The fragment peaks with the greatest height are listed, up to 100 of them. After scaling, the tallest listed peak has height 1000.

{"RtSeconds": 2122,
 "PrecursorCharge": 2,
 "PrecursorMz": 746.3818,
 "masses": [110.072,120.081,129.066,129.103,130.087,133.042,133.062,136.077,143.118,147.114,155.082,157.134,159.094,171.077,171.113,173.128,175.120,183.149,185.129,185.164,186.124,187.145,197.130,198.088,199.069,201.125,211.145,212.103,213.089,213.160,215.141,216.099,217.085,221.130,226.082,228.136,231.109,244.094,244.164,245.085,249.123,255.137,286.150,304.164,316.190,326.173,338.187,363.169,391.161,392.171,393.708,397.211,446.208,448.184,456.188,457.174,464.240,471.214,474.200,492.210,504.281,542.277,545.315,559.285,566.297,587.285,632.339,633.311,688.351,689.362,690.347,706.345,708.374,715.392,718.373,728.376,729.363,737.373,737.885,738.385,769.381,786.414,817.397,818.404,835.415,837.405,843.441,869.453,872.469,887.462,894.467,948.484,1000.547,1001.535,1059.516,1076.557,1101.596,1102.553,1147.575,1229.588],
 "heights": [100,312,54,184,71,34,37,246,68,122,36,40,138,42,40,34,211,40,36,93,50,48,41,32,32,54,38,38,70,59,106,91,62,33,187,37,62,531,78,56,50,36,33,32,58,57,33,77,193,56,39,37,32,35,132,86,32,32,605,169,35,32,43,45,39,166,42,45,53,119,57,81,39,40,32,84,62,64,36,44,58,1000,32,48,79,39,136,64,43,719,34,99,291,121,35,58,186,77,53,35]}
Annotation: y1 +R 175.120, y5 632.339, y6 +G 689.362, y7 +P 786.414, y7^2+ 393.708, y8 +T 887.462, y9 +I 1000.547, y10 +T 1101.596, b2 +[+27.9949]-SQ 244.094, b3 +F 391.161, b4 +T 492.210, b6 +IT 706.345, y7-17 769.381, y8-18 869.453, b2-18 226.082, b4-18 474.200, b5-18 587.285, a2 216.099, a3 363.169, precursor-18^2+ 737.373, int PG 155.082, int TI-28 187.145, int TI-18 197.130, int TI 215.141, int SE 217.085, int FT-28 221.130, int FT 249.123, int TIT 316.190, F immonium 120.081
Match: [+27.9949]-SQFTITPGSEQIR
Certainty: highly likely, 90%
Also possible: none
Modified residues: formylation on the N-terminus
Bond coverage: 8 of 12
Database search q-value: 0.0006
Source protein: Aconitate hydratase, mitochondrial (ACO2, Q99798)
Taxon: Homo sapiens
Observed mass: 1490.749 Da

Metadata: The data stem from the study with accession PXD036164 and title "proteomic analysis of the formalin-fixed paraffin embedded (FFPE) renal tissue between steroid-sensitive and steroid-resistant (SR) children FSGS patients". The material is from Homo sapiens. Sample conditions: material: kidney biopsy, formalin-fixed paraffin-embedded; clinical group: focal segmental glomerulosclerosis (children). The protein sample was treated with trypsin for digestion. MS2 spectra: HCD, acquired on Q Exactive HF.